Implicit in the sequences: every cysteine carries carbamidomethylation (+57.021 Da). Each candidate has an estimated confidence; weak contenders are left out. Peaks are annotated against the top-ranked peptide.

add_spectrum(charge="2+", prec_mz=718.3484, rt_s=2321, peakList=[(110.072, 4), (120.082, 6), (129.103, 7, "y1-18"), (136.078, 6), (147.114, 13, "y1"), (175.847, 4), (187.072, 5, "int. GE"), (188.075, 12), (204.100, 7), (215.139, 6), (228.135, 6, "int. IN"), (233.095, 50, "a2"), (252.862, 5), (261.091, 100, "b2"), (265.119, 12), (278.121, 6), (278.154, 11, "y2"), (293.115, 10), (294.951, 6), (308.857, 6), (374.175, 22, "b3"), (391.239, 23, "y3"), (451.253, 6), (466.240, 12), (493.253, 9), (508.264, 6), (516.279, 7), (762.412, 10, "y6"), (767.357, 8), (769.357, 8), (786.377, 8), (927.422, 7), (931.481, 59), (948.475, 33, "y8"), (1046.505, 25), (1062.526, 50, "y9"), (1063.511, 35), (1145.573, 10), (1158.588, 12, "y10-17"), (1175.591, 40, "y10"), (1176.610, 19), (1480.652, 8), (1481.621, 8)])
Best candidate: MEINGEEEILMK (0.99)
Calculated mass: 1434.6735 Da
Precursor error: +6.1 ppm
Matched intensity: 54%
Bonds covered: 7 of 11
Measured neutral mass: 1434.682 Da

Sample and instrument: Source organism: Homo sapiens. Tandem mass spectra were obtained by HCD.